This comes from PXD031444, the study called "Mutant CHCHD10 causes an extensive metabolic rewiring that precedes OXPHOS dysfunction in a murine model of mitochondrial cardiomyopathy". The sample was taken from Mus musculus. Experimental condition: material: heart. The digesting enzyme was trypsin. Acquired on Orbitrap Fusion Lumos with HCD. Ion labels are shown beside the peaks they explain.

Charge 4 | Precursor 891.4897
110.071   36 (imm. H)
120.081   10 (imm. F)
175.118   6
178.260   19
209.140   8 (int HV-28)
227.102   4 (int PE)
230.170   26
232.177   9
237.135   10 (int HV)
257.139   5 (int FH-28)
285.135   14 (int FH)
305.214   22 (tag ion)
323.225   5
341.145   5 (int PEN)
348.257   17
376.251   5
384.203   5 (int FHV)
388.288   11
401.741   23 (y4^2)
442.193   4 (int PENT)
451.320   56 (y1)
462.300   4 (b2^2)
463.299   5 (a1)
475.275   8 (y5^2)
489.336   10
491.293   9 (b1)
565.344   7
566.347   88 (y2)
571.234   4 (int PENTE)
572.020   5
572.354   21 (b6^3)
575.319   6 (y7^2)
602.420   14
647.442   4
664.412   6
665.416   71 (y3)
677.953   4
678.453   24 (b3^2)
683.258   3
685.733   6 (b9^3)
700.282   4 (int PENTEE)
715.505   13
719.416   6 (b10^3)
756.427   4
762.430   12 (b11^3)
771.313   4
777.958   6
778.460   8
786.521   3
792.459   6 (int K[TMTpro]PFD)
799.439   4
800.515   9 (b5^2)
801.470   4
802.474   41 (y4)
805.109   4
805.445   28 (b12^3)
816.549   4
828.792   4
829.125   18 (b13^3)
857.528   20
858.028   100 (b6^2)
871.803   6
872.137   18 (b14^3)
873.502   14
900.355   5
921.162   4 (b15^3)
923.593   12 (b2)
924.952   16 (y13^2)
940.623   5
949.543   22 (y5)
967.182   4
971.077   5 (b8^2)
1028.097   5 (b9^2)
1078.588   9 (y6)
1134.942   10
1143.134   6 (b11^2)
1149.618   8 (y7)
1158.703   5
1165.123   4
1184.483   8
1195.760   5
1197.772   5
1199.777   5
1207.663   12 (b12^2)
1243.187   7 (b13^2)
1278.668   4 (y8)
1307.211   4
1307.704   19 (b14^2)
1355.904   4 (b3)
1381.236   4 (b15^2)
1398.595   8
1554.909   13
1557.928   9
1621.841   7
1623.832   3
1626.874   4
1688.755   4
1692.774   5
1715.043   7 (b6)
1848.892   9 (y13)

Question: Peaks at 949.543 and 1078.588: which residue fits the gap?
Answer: Spacing 129.045 -> glutamate (E), residue mass 129.043.

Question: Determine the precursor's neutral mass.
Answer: From (m/z − 1.00728) × 4 we get 3561.930 Da.

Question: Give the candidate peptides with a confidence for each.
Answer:
  [TMTpro]-WK[TMTpro]K[TMTpro]PFDPENTEEAEFHVDK[TMTpro] [very high]

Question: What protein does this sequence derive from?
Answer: Alpha-1-antitrypsin 1-2 (Serpina1b, P22599), residues 212 to 230.

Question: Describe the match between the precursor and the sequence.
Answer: m/z calculated: 891.4885. Resulting error: +1.3 ppm.

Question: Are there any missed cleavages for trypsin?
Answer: Yes: after K2 (1 in all).